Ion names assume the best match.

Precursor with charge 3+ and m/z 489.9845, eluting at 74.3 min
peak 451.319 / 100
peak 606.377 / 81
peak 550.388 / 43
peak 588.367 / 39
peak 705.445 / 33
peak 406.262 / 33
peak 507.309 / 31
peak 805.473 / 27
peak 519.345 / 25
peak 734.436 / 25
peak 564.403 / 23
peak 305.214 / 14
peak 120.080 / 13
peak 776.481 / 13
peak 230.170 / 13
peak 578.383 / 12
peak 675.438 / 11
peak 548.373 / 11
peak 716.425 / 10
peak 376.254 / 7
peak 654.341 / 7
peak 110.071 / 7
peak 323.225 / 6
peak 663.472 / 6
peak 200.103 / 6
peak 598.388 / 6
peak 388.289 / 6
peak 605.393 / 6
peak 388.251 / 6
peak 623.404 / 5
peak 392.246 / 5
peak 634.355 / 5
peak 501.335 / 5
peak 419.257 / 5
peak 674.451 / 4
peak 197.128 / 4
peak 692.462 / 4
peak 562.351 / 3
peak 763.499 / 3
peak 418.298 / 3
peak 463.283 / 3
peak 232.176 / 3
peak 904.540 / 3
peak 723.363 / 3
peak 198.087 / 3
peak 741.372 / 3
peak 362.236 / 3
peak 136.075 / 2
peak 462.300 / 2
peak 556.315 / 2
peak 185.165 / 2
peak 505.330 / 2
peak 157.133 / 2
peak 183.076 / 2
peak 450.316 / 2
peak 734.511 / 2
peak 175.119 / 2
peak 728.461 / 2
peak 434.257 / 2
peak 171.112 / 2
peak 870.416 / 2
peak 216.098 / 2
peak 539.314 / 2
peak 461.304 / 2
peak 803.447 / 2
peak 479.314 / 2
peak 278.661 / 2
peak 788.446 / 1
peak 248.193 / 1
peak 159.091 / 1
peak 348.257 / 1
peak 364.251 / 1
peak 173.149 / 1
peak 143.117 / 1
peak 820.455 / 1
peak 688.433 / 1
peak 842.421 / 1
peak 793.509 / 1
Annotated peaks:
| m/z | ion |
|---|---|
| 451.319 | y1 +K[+304.2071] |
| 550.388 | y2 +V |
| 663.472 | y3 +I |
| 734.511 | y4 +A |
| 406.262 | b1 +[+304.2071]-T |
| 519.345 | b2 +L |
| 606.377 | b3 +S |
| 734.436 | b4 +Q |
| 805.473 | b5 +A |
| 501.335 | b2-H2O |
| 588.367 | b3-H2O |
| 716.425 | b4-H2O |
| 788.446 | b5-NH3 |
| 578.383 | a3 |
| 198.087 | int. SQ-H2O |
| 200.103 | int. QA |
| 216.098 | int. SQ |
| 305.214 | intact tag |
ID: [+304.2071]-TLSQAIVK[+304.2071]
Est. probability: 0.80
Competing matches: none of these - 0.20
Observed mass: 1466.932 Da

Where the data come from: The origin of the sample is Mus musculus. Sample conditions: material: chondrocytes; extract: total protein (unenriched); fraction: 03. For digestion, trypsin was used. The peptides were measured on Orbitrap Fusion Lumos.